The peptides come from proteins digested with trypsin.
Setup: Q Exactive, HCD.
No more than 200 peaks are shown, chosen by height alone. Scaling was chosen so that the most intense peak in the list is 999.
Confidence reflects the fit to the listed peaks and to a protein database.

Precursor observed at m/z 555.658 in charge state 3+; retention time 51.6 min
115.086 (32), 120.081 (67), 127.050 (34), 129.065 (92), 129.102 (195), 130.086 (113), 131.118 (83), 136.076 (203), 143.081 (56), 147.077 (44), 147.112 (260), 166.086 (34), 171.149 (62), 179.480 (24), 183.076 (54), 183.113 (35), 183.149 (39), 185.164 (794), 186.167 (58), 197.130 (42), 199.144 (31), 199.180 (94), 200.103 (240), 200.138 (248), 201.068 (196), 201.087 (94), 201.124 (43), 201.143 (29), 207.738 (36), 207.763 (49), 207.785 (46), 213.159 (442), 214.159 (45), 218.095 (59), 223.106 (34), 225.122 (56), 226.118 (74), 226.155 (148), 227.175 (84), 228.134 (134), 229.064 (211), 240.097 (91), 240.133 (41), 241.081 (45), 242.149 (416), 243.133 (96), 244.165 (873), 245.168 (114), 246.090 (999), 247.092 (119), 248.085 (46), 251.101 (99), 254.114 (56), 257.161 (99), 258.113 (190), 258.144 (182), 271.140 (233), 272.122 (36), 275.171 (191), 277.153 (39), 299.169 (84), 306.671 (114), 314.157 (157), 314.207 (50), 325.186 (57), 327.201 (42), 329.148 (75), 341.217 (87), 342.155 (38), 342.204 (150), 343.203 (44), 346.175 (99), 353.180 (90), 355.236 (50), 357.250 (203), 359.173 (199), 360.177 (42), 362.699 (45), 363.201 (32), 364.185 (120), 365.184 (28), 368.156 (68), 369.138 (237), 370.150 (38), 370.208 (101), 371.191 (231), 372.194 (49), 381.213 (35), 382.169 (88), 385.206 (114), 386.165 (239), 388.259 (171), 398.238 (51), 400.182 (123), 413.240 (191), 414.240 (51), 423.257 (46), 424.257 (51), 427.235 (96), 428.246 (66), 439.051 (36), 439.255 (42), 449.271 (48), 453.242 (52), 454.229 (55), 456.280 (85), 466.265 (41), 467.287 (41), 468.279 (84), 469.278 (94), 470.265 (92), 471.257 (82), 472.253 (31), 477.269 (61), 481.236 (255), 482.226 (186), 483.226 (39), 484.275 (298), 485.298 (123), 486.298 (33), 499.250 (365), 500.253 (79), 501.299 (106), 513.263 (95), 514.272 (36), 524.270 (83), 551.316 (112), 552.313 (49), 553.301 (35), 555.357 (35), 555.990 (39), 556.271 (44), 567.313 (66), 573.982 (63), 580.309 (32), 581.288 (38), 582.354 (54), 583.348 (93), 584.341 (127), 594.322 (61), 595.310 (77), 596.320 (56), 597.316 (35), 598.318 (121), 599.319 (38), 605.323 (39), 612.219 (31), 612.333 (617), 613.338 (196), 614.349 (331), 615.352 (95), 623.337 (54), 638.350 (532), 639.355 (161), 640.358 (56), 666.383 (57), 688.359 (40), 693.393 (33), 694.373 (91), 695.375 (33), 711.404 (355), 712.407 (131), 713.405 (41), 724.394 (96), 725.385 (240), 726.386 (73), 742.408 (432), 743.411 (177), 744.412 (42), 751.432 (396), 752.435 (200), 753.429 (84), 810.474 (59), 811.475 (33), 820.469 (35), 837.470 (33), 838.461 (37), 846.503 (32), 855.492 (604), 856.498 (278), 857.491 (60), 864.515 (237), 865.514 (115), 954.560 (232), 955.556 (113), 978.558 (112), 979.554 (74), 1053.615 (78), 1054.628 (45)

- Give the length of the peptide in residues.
  Number of residues: 15.

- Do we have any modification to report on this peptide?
  No, nothing to report.

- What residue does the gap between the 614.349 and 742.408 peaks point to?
  The distance between the peaks is 128.059, which fits the residue mass of glutamine (Q), 128.059.

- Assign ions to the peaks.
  {"147.11": "y1", "244.17": "y2", "357.25": "y3", "614.35": "y5", "742.41": "y6", "855.49": "y7", "428.25": "y7^2+", "954.56": "y8", "213.16": "b2", "342.20": "b3", "413.24": "b4", "484.28": "b5", "612.33": "b6", "711.40": "b7", "810.47": "b8", "129.10": "y1-H2O", "130.09": "y1-NH3", "226.16": "y2-H2O", "468.28": "y4-NH3", "597.32": "y5-NH3", "299.17": "y5-NH3^2+", "724.39": "y6-H2O", "725.39": "y6-NH3", "362.70": "y6-H2O^2+", "838.46": "y7-NH3", "466.27": "b5-H2O", "594.32": "b6-H2O", "595.31": "b6-NH3", "693.39": "b7-H2O", "694.37": "b7-NH3", "185.16": "a2", "314.21": "a3", "456.28": "a5", "584.34": "a6", "254.11": "internal EAA-H2O", "271.14": "internal AAQ", "272.12": "internal EAA", "327.20": "internal QVV", "341.22": "internal VLQ", "353.18": "internal LQE-H2O", "368.16": "internal QEQ-H2O", "370.21": "internal AAQV", "371.19": "internal LQE", "385.21": "internal LEAA", "386.17": "internal QEQ", "398.24": "internal AQVV", "400.18": "internal EAAQ", "499.25": "internal LQEQ", "186.17": "a2 13C", "245.17": "y2 13C", "363.20": "y6-H2O^2+ 13C", "372.19": "internal LQE 13C", "414.24": "b4 13C", "500.25": "internal LQEQ 13C", "613.34": "b6 13C", "615.35": "y5 13C", "695.38": "b7-NH3 13C", "712.41": "b7 13C", "713.41": "b7 13C2", "726.39": "y6-NH3 13C", "743.41": "y6 13C", "744.41": "y6 13C2", "811.48": "b8 13C", "856.50": "y7 13C", "955.56": "y8 13C"}

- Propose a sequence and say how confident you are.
  * VLEAAQVVLQEQLPK 99%

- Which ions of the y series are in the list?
  y1, y2, y3, y5, y6, y7 and y8.